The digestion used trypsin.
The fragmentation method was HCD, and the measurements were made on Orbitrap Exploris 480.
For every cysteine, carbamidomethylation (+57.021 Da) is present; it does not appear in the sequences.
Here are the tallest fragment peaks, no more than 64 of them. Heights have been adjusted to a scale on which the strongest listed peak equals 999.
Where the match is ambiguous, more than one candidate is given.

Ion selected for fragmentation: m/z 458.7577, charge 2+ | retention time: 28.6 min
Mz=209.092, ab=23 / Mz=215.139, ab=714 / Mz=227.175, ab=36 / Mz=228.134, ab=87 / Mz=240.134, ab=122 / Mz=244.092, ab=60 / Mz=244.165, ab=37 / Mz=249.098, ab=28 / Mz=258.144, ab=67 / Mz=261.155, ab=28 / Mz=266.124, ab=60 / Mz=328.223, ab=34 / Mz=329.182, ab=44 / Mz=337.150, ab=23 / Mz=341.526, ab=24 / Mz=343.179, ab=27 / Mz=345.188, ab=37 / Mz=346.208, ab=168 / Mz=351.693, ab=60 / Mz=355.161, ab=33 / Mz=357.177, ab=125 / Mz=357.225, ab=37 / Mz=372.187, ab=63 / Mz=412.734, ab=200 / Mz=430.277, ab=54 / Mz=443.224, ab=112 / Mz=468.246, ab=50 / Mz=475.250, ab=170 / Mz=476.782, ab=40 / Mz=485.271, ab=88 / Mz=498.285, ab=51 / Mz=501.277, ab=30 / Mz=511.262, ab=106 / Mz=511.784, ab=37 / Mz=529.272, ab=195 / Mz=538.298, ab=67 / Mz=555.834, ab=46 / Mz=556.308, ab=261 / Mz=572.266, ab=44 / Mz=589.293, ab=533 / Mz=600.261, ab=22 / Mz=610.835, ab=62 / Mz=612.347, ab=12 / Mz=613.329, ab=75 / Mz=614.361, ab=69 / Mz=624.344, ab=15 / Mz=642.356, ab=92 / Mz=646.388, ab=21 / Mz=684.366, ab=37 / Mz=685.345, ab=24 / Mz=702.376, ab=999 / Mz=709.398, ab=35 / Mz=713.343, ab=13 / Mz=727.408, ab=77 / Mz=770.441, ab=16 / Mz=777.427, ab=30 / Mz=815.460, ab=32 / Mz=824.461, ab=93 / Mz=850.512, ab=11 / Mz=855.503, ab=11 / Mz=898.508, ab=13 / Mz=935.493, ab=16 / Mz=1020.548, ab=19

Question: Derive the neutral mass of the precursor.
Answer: Neutral mass = 2 × (m/z − 1.00728) = 915.501 Da.

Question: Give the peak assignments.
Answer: {"346.21": "y4", "475.25": "y5 +E", "589.29": "y6 +N", "702.38": "y7 +L", "351.69": "y7^2", "815.46": "y8 +L", "215.14": "b2 +TL", "328.22": "b3 +L", "770.44": "b7", "329.18": "y4-NH3", "572.27": "y6-NH3", "684.37": "y7-H2O", "685.35": "y7-NH3", "343.18": "y7-NH3^2", "227.18": "internal-LL", "228.13": "internal-LN", "240.13": "internal-EK-H2O", "244.09": "internal-NE", "258.14": "internal-EK", "357.18": "internal-LNE", "372.19": "internal-NEK", "443.22": "internal-NEKA", "485.27": "internal-LNEK"}

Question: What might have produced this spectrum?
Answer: TLLNEKAGA (0.99)

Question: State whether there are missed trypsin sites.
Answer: Yes: after K6 (1 in all).

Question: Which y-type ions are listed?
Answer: y4, y5, y6, y7 and y8.